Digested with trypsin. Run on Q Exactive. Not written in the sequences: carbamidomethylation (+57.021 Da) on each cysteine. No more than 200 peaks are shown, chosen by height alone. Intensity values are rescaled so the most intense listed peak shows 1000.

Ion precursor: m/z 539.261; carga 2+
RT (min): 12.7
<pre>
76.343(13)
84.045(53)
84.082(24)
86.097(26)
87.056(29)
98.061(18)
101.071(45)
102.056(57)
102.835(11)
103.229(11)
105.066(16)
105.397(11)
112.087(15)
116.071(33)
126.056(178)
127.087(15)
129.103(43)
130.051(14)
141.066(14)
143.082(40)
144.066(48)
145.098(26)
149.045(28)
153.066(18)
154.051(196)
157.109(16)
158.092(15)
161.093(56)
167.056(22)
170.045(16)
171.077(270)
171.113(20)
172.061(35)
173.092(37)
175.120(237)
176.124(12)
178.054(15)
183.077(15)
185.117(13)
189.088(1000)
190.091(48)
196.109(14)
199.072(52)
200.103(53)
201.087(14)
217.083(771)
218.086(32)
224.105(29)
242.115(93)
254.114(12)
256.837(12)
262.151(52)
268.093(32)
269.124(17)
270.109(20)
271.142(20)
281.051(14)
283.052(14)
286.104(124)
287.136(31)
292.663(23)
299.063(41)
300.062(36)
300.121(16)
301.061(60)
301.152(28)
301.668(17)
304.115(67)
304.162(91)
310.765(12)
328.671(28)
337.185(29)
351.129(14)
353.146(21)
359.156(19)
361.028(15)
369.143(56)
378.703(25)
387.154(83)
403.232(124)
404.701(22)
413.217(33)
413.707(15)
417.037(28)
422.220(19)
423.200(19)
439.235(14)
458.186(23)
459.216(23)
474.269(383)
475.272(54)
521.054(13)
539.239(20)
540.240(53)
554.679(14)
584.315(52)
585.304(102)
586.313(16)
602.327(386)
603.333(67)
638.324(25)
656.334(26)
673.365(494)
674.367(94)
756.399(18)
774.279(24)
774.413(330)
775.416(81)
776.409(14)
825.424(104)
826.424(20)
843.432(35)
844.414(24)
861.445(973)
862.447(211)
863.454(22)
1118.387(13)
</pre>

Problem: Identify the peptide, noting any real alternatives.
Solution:
* SESTAQAVER: 99%

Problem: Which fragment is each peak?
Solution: 189.088: a2+; 861.445: y8+; 217.083: b2+; 673.365: y6+; 602.327: y5+; 474.269: y4+; 774.413: y7+; 175.120: y1+; 862.447: y8+ M+1; 286.104: b3-H2O+; 403.232: y3+; 585.304: y5-NH3+; 674.367: y6+ M+1; 304.162: y2+; 387.154: b4-H2O+; 775.416: y7+ M+1; 304.115: b3+; 603.333: y5+ M+1; 102.056: immonium E; 475.272: y4+ M+1; 200.103: AQ internal; 84.045: immonium E-H2O; 584.315: y5-H2O+; 199.072: b2-H2O+; 190.091: a2+ M+1; 101.071: immonium Q; 173.092: TA internal; 843.432: y8-H2O+; 218.086: b2+ M+1; 287.136: y2-NH3+; 337.185: y6++; 328.671: y6-NH3++; 301.152: TAQ internal; 145.098: TA-CO internal; 656.334: y6-NH3+; 378.703: y7-H2O++; 844.414: y8-NH3+; 292.663: y5-H2O++; 458.186: b5-H2O+; 863.454: y8+ M+2; 171.113: AV internal; 271.142: AQA internal; 422.220: y8-H2O++; 756.399: y7-H2O+; 301.668: y5++; 157.109: y1-H2O+; 112.087: immonium R-NH3; 158.092: y1-NH3+; 176.124: y1+ M+1

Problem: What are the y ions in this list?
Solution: y1, y2, y3, y4, y5, y6, y7 and y8.